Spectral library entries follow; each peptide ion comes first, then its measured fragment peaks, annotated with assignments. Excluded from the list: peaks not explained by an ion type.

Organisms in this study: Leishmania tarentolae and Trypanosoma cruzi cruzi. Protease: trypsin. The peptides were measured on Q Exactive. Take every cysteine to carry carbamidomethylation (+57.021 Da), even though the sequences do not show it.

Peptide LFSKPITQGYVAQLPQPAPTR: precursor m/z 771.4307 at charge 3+
171.112 (2.0) [int VA]
175.119 (2.4) [y1+]
198.123 (3.5) [int PQ-CO]
199.107 (2.1) [int PT]
200.103 (6.2) [int AQ]
211.144 (2.5) [int PI]
216.133 (7.0) [int SK]
226.118 (10.9) [int PQ]
233.164 (7.6) [a2+]
261.159 (5.4) [b2+]
287.134 (2.2) [int TQG]
299.170 (2.1) [int VAQ]
313.188 (2.3) [int SKP]
373.218 (5.2) [y3+]
383.712 (5.0) [y7++]
394.208 (2.2) [int PQPA]
412.253 (1.8) [int VAQL]
440.252 (2.5) [y8++]
486.779 (4.4) [b9++]
524.281 (3.1) [y5-NH3+]
541.308 (29.4) [y5+]
568.311 (3.1) [b10++]
660.331 (2.6) [int PITQGY]
669.368 (3.0) [y6+]
749.390 (3.3) [y7-NH3+]
766.419 (100.0) [y7+]
879.502 (14.8) [y8+]
915.516 (2.0) [b8+]
972.552 (10.2) [b9+]
1007.567 (12.4) [y9+]
1078.604 (12.7) [y10+]
1135.608 (8.9) [b10+]
1305.717 (3.8) [b12+]
1546.862 (2.8) [b14+]
Certainty: 99%